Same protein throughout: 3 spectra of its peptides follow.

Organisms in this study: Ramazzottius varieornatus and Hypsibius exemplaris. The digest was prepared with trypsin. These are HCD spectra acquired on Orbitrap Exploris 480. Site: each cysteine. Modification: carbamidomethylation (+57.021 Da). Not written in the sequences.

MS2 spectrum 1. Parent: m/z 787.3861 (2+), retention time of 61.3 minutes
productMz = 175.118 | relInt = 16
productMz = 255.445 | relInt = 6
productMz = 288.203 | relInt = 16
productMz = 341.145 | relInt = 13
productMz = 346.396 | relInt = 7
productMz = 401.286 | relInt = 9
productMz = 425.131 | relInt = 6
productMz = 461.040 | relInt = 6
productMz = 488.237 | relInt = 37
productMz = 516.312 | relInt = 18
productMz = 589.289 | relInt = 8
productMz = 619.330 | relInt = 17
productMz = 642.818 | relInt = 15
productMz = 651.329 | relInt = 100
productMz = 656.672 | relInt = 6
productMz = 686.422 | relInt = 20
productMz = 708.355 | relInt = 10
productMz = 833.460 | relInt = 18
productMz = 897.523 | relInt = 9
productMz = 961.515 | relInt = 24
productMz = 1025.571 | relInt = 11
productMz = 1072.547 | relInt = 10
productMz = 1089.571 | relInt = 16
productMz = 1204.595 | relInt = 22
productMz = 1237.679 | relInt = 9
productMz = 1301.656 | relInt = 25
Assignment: ASNPDQQM(+15.99)GIDIIR 99%
Peak assignments: 651.33 y11^2, 1301.66 y11, 961.52 y8, 1204.60 y10, 686.42 y6, 833.46 y7, 516.31 y4, 619.33 y11-64^2, 175.12 y1, 288.20 y2, 1089.57 y9, 642.82 y11-17^2, 341.15 internal PDQ, 1025.57 y9-64, 1072.55 y9-17, 708.36 y12^2, 401.29 y3

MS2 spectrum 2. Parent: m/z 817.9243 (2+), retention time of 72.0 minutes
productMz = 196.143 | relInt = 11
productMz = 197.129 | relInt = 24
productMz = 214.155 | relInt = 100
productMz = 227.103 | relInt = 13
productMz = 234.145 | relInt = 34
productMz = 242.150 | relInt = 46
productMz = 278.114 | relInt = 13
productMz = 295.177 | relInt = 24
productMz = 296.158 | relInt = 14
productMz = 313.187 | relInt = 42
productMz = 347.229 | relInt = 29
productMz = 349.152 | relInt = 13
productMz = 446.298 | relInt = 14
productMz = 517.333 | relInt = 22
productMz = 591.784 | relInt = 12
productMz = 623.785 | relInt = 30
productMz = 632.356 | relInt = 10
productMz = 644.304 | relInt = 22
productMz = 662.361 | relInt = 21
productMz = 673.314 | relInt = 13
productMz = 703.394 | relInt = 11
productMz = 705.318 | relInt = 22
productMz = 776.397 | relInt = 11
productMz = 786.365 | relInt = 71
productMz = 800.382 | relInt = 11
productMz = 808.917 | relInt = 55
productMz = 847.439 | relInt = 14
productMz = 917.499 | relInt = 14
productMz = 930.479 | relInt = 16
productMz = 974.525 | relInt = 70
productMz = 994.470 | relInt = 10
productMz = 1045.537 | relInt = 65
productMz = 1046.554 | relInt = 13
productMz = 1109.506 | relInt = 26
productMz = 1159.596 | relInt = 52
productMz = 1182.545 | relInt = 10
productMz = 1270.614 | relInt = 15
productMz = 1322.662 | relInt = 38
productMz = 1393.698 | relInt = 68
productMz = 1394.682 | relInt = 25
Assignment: QIAYNAGVDADAVISK 99%
Peak assignments: 214.16 a2, 974.53 y10, 1393.70 y14, 808.92 p-18^2, 1159.60 y12, 242.15 b2, 313.19 b3, 1322.66 y13, 234.15 y2, 347.23 y3, 295.18 b3-18, 517.33 y5, 644.30 b6-17, 1270.61 b13-18, 446.30 y4, 296.16 b3-17, 917.50 y9, 349.15 internal AYN, 278.11 internal YN, 703.39 y7, 632.36 y6

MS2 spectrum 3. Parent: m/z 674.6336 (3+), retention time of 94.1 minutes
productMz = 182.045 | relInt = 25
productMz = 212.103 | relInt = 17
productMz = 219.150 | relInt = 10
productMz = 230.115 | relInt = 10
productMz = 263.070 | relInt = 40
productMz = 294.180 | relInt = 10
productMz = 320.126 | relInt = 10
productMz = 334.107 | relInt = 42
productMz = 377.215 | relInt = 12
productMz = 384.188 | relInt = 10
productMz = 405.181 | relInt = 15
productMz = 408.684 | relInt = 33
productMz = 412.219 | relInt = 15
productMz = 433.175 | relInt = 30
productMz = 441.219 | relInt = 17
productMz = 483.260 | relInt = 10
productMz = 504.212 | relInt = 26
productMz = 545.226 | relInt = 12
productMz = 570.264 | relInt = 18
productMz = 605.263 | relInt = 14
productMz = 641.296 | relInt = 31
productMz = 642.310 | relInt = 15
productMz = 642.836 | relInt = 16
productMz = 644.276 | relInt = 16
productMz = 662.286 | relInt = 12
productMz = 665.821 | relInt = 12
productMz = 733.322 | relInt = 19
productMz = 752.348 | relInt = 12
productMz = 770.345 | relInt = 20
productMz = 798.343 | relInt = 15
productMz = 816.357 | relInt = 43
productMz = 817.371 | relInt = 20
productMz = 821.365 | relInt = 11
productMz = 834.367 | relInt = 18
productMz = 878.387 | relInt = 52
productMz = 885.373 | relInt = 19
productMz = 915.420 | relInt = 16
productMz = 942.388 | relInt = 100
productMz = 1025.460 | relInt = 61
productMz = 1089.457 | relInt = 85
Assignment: DM(+15.99)AVATGATVFGDEAEM(+15.99)FK 99%
Peak assignments: 942.39 y8, 1089.46 y9, 1025.46 y9-64, 878.39 y8-64, 816.36 b9-18, 334.11 b3, 263.07 b2, 641.30 y5, 433.18 b4, 504.21 b5, 770.35 y6, 733.32 b8, 885.37 y7, 834.37 b9, 570.26 y4, 212.10 internal ATG-18, 441.22 y3, 915.42 b10-18, 644.28 b7-18, 405.18 a4, 605.26 b6, 662.29 b7, 545.23 y9^2, 821.37 y7-64, 294.18 y2, 230.12 internal ATG, 320.13 internal FGD

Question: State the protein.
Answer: Heat shock protein 60 (RvY_09959-1, A0A1D1VB57, Ramazzottius varieornatus).

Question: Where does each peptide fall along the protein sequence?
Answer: DMAVATGATVFGDEAEMFK (311-329), ASNPDQQMGIDIIR (452-465), QIAYNAGVDADAVISK (474-489).

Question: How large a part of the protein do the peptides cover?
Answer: The peptides cover 49 of the 575 residues, i.e. 9%.